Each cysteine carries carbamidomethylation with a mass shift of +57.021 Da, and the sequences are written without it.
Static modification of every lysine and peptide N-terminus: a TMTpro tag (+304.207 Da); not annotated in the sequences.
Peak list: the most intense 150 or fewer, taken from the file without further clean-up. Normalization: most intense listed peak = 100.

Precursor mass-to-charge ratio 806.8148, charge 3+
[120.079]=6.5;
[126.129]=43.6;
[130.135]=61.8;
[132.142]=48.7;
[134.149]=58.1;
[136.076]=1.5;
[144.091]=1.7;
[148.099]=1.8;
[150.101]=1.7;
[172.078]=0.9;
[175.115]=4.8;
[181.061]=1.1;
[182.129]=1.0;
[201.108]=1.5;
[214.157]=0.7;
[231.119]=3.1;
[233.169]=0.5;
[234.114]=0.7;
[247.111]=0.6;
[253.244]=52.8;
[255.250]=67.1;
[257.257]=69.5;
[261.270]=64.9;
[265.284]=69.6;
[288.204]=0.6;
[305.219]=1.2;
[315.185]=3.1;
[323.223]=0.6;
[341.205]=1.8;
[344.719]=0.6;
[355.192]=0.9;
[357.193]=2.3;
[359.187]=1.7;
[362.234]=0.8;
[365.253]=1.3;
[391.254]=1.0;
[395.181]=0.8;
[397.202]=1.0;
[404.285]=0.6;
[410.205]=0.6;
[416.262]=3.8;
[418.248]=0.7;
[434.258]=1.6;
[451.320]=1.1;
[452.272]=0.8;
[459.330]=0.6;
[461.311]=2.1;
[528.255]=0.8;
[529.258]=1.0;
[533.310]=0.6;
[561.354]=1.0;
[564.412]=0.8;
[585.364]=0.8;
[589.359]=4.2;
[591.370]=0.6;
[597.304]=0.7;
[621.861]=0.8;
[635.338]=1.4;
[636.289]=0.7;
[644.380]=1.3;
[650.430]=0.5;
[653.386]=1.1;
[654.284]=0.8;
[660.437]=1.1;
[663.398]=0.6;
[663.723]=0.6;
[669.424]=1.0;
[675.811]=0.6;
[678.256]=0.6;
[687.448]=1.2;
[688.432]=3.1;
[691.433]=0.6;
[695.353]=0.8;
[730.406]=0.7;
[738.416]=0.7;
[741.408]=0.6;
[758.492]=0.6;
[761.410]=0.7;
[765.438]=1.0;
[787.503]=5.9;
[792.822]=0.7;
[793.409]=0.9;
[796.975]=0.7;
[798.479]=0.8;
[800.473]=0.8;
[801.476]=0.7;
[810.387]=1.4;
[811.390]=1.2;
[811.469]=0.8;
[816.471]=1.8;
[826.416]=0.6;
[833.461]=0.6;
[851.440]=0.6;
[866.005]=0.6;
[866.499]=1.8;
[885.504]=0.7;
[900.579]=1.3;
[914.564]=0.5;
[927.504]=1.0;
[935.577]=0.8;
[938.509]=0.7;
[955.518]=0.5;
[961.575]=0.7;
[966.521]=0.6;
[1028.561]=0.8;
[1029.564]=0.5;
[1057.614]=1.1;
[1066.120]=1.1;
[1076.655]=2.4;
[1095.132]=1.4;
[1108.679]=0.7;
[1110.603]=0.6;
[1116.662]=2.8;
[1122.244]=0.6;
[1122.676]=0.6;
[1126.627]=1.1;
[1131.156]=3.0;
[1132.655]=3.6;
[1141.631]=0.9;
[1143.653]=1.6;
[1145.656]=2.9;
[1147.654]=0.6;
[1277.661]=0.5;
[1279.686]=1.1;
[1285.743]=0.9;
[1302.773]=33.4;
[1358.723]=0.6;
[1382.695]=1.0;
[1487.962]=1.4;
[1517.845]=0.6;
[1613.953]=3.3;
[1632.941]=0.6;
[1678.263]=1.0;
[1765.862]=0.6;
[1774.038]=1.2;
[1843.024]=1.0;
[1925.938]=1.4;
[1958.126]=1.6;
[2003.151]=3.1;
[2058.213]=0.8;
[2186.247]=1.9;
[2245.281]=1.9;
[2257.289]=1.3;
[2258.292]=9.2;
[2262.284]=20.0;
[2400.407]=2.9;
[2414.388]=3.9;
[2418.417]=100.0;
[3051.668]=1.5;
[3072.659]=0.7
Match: GVQVVITDPEKLDQIR
Certainty: 90%
Precursor error: +3.6 ppm
Explained intensity: 44%
Bonds covered: 11 of 15
From protein: T-complex protein 1 subunit alpha (TCP1, P18279)
Position in protein: 249-264
Organism: Cricetulus griseus
Termini: one end was not made by the enzyme
Residues the ladder does not order: T7-D8, P9-K11, L12-D13
Peak assignments: parent 2418.417, reporter 130.135, reporter 134.149, reporter 132.142, reporter 126.129, y8 1302.773, b5 787.503, b3 589.359, y3 416.262, b13 2003.151, b4 688.432, b8 1116.662, b2 461.311, y11^2 816.471, y14 1958.126, b6 900.579, y5 644.380, b14-NH3^2 1057.614, a4 660.437, b14^2 1066.120, y8-NH3 1285.743, b1 362.234, b12-H2O^2 935.577, b15^2 1122.676, y12^2 866.005, y2 288.204

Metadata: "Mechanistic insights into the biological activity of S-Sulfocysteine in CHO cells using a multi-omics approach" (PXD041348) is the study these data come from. The sample derives from Cricetulus griseus. Sample details: run type: fraction series; strain: CHO-K1 GS; material: cells; extract: tryptic peptides, high pH reversed-phase fraction; fraction: fraction 3. Protease used: trypsin. Run on timsTOF Pro.